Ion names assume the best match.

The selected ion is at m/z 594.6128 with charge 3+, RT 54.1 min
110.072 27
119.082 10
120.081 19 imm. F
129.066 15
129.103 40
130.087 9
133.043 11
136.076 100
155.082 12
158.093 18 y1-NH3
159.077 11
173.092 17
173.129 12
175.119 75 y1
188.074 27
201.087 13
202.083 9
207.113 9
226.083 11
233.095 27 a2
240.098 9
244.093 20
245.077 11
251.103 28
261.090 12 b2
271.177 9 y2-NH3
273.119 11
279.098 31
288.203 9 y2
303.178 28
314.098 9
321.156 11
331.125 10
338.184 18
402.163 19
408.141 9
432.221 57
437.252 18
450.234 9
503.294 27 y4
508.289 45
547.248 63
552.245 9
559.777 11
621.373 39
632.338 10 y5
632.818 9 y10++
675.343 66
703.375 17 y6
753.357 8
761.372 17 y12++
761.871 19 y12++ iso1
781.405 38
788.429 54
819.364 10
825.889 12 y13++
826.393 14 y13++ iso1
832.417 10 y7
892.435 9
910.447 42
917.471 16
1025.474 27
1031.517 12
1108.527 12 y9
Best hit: MEQERFEEAENTLR
Probability: 0.99
Modified residues: none
Molecular formula: C73H116N22O28S
Calculated monoisotopic mass: 1780.8050 Da
Precursor error: +6.5 ppm
Share of listed intensity explained: 23%
Taxon: Mus musculus
Precursor neutral mass: 1780.817 Da
Probable second peptide in the scan: YDEC(+57.02)LAVYR/2 at m/z 594.77, with 279.098 b2, 338.184 y2, 408.141 b3, 437.252 y3, 508.289 y4, 621.373 y5, 781.405 y6, 910.447 y7, 1025.474 y8

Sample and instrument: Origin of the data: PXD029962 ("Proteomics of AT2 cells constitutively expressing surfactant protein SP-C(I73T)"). Taxon: Mus musculus. Recorded for this sample: strain: C57BL/6J; material: isolated lung alveolar type 2 cells; genotype: Sftpc I73T knock-in (I73T/CreERT). Proteins were cut into peptides with trypsin. Fragmentation by HCD; spectra measured on Q Exactive HF.